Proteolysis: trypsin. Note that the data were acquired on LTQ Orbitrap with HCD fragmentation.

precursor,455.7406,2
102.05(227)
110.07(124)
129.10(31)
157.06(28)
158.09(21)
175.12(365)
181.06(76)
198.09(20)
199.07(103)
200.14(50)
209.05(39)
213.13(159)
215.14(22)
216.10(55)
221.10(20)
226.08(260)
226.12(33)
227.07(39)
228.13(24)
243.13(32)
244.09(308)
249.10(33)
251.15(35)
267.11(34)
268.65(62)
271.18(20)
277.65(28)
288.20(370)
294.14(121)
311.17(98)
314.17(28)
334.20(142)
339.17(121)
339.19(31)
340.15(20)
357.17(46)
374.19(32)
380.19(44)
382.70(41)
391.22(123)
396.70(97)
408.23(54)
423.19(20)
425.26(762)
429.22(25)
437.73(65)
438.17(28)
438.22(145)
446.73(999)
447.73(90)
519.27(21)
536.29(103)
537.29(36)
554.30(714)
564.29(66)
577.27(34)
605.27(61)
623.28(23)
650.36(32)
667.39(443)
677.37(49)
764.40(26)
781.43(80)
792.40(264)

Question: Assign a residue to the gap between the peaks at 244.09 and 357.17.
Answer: The difference is 113.08, which corresponds to leucine or isoleucine (L/I), residue mass 113.08.

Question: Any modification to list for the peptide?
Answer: No reportable modification.

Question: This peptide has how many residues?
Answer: Number of residues: 7.

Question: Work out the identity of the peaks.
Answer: a(1) at 102.05, H immonium at 110.07, y(1)-NH3 at 158.09, y(1) at 175.12, internal NL-CO at 200.14, internal LE-CO at 215.14, a(2) at 216.10, b(2)-H2O at 226.08, b(2)-NH3 at 227.07, internal NL at 228.13, internal LE at 243.13, b(2) at 244.09, internal EH-H2O at 249.10, internal HL at 251.15, internal EH at 267.11, y(4)-H2O(2+) at 268.65, y(2)-NH3 at 271.18, y(4)(2+) at 277.65, y(2) at 288.20, y(5)(2+) at 334.20, b(3)-H2O at 339.17, b(3)-NH3 at 340.15, b(3) at 357.17, internal LEH at 380.19, y(6)-NH3(2+) at 382.70, y(6)(2+) at 391.22, y(3)-NH3 at 408.23, y(3) at 425.26, parent-H2O(2+) at 446.73, y(4)-H2O at 536.29, y(4) at 554.30, b(5)-H2O at 605.27, b(5) at 623.28, y(5)-NH3 at 650.36, y(5) at 667.39, y(6)-NH3 at 764.40, y(6) at 781.43

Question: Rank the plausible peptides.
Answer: ENLEHLR
Confidence in the match: 0.99

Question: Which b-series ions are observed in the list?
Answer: b2, b3 and b5.

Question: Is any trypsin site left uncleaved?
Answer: Missed cleavages: none.

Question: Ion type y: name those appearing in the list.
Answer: y1, y2, y3, y4, y5 and y6.